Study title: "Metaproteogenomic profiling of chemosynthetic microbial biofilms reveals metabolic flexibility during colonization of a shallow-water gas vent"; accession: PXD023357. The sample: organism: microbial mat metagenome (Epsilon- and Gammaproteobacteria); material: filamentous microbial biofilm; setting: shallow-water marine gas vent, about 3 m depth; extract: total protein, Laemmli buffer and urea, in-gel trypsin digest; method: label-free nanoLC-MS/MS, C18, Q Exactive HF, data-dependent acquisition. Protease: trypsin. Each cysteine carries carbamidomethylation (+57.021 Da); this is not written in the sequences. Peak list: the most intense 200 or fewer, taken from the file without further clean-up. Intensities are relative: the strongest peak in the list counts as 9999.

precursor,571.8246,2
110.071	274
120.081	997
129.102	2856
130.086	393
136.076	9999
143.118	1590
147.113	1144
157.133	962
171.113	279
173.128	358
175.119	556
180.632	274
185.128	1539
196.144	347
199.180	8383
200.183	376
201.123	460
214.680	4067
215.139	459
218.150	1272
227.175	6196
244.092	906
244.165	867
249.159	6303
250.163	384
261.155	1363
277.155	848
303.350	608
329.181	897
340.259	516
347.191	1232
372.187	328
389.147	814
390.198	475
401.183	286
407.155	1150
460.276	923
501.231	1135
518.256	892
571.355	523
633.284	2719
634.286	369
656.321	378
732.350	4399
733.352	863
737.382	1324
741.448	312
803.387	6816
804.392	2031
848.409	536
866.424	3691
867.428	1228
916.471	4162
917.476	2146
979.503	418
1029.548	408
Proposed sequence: LLIAVDQEGGK, 99%
PTMs: none
Molecular formula: C50H87N13O17
Calculated monoisotopic mass: 1141.6343 Da
Mass error: +0.3 ppm
Bond coverage: 9 of 10
Order not fixed by the main ion series: none
Peaks accounted for: y1-18 (129.102) | y1-17 (130.086) | int AV-28 (143.118) | y1 (147.113) | int IA-28 (157.133) | int AV (171.113) | int IA (185.128) | a2 (199.180) | a2 iso1 (200.183) | b2 (227.175) | int DQ (244.092) | y3 (261.155) | b3 (340.259) | y4-18 (372.187) | y4 (390.198) | y5-17 (501.231) | y5 (518.256) | y6 (633.284) | y6 iso1 (634.286) | y7 (732.350) | y7 iso1 (733.352) | y8 (803.387) | y8 iso1 (804.392) | y9 (916.471) | y9 iso1 (917.476) | b10-17 (979.503) | y10 (1029.548)
Probable second peptide in the scan: YIENYLEAK (2+, m/z 571.79): y2 (218.150) | b2 (277.155) | y3 (347.191) | y4 (460.276) | y6 (737.382) | y7 (866.424)